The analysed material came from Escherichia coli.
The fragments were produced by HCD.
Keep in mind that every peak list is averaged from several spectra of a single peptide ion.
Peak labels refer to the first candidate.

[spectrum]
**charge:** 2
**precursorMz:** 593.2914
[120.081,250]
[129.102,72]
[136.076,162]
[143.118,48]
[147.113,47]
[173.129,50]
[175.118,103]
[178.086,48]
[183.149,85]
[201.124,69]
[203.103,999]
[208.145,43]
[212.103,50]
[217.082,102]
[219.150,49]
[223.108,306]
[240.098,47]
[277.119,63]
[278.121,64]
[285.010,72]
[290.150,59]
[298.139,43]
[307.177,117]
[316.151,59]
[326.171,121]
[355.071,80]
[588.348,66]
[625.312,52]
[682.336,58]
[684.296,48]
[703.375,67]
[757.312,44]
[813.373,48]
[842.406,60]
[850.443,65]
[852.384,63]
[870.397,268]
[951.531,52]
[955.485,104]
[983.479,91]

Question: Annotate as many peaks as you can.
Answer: 203.103 = y2 +PS, 201.124 = b2 +IS, 625.312 = b6, 682.336 = b7 +G, 813.373 = b8 +M, 870.397 = b9 +G, 983.479 = b10 +I, 852.384 = b9-H2O, 173.129 = a2, 842.406 = a9, 955.485 = a10

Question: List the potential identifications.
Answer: ISVMGHGMGIPS 99%

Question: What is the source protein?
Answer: Purine nucleoside phosphorylase DeoD-type (deoD, P0ABP8), residues 58 to 69.